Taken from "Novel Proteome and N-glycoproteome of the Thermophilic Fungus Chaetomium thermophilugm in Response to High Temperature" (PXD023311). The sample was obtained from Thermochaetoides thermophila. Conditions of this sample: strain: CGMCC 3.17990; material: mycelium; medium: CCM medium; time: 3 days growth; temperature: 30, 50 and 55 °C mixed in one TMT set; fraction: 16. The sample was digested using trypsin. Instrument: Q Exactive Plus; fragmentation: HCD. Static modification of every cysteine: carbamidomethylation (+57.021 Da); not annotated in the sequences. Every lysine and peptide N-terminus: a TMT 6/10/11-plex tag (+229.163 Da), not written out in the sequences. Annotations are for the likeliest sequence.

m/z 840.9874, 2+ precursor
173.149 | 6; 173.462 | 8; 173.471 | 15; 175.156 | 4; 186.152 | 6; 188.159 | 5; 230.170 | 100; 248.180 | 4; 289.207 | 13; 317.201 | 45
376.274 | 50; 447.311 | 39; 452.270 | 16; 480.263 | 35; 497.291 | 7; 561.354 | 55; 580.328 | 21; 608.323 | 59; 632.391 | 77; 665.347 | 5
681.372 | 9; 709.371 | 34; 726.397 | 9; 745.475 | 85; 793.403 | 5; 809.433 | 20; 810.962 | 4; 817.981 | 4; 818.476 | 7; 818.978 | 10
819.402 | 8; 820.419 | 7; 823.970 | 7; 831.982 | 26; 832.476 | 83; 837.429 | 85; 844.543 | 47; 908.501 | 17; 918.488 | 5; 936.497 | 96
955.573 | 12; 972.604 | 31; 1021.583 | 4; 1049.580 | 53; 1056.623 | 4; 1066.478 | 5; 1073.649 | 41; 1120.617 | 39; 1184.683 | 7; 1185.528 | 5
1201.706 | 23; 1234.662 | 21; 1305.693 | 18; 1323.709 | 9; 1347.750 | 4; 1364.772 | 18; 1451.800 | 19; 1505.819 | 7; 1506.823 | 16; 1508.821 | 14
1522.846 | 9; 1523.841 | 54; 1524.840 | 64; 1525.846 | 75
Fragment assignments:
230.170: intact tag
289.207: a1
317.201: b1
376.274: y1
447.311: y2
452.270: a2
480.263: b2
561.354: y3
580.328: a3
608.323: b3
632.391: y4
681.372: a4
709.371: b4
745.475: y5
809.433: a5
831.982: prec-18(2+)
832.476: prec-17(2+)
837.429: b5
844.543: y6
908.501: a6
918.488: b6-18
936.497: b6
955.573: y7-17
972.604: y7
1021.583: a7
1049.580: b7
1056.623: y8-17
1073.649: y8
1120.617: b8
1184.683: y9-17
1201.706: y9
1234.662: b9
1305.693: b10
1347.750: y10-17
1364.772: y10
Best candidate: SYQTQVLANAK [0.99]
Molecular formula: C69[13C]8H127N17[15N]2O22; Calculated monoisotopic mass: 1679.9612 Da; Cleavages seen: 10 of 10; Source protein: Serine hydroxymethyltransferase (CTHT_0047070, G0S9T2); Neutral mass: 1679.960 Da